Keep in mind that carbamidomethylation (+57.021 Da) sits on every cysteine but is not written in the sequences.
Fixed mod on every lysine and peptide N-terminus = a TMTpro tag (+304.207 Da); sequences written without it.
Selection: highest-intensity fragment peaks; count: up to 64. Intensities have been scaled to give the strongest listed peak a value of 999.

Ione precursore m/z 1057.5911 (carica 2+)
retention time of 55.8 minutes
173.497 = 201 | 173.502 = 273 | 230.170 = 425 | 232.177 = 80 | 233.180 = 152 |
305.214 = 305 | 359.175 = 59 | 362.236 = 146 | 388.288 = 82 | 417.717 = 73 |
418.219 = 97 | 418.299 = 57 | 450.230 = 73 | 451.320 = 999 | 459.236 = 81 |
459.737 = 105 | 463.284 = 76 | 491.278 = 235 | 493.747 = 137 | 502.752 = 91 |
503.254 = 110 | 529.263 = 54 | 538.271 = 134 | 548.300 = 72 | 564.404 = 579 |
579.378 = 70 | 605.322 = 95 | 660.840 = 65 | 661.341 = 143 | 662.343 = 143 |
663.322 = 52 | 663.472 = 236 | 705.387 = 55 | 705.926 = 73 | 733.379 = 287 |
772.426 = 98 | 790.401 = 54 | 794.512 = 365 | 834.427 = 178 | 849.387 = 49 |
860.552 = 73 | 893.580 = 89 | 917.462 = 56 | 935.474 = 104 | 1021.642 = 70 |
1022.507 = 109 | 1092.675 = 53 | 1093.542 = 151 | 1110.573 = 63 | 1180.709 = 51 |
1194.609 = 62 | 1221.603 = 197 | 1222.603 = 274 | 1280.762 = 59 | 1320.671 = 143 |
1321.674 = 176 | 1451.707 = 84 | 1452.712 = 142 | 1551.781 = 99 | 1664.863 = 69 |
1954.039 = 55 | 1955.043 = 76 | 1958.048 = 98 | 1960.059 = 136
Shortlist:
1) GEGGGATTSAQVMVIK [high, 99%]
Mods: only the fixed ones
Formula: C78[13C]14H158N20[15N]4O29S
Calculated mass: 2113.1698 Da
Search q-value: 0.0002
Source protein: Methyl-CpG-binding protein 2 (Mecp2, Q00566)
Species: Rattus norvegicus
Order not shown by the fragments: none
Fragment annotation:
451.320 → y1
564.404 → y2
663.472 → y3
794.512 → y4
893.580 → y5
1021.642 → y6
1092.675 → y7
1280.762 → y9
362.236 → b1
491.278 → b2
548.300 → b3
605.322 → b4
662.343 → b5
733.379 → b6
834.427 → b7
935.474 → b8
1022.507 → b9
1093.542 → b10
1221.603 → b11
1320.671 → b12
1451.707 → b13
917.462 → b8-H2O
463.284 → a2
705.387 → a6
359.175 → int. QVM
305.214 → intact tag
1222.603 → b11+i
1321.674 → b12+i
1452.712 → b13+i

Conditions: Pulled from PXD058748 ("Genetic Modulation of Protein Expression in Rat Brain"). Material from Rattus norvegicus was analysed. Recorded for this sample: material: whole brain. Proteolysis was carried out with trypsin. Mass spectrometer Orbitrap Fusion, fragmentation HCD.